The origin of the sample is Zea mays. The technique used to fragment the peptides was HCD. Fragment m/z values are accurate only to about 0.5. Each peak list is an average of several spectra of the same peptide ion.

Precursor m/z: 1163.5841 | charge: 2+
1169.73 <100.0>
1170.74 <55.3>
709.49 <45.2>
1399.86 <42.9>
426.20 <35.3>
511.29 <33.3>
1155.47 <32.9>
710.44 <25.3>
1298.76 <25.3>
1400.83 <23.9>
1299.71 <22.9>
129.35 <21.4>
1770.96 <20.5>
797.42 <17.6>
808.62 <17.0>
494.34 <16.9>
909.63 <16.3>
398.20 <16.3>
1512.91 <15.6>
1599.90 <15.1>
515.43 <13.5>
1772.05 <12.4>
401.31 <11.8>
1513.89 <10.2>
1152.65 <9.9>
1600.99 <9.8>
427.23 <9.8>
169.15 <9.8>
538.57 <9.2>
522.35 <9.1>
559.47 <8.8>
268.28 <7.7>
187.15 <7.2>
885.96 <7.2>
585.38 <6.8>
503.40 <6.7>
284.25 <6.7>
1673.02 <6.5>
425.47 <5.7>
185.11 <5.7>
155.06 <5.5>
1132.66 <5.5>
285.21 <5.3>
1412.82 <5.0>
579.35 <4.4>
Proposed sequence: C[Carbamidomethyl]ANPIGNSLTEPYTVGHNLLR
Est. probability: 99%
Formula: C100H160N30O32S
Calculated monoisotopic mass: 2325.1536 Da
Explained intensity: 71%
Backbone bonds with an ion: 11 of 20
Order not fixed by the main ion series: C1-I5, G6-N7, P12-Y13, G16-H17, L19-R21
Fragment matches:
m/z 1169.73: y10+
m/z 1170.74: y10+ iso1
m/z 709.49: y6+
m/z 1399.86: y12+
m/z 426.20: b4-NH3+
m/z 1155.47: prec-NH3++
m/z 1298.76: y11+
m/z 1400.83: y12+ iso1
m/z 1299.71: y11+ iso1
m/z 1770.96: y16+
m/z 797.42: b8-NH3+
m/z 808.62: y7+
m/z 909.63: y8+
m/z 1512.91: y13+
m/z 1599.90: y14+
m/z 515.43: y4+
m/z 1772.05: y16+ iso1
m/z 401.31: y3+
m/z 1513.89: y13+ iso1
m/z 1152.65: y10-NH3+
m/z 1600.99: y14+ iso1
m/z 427.23: b4-NH3+ iso1
m/z 885.96: y16++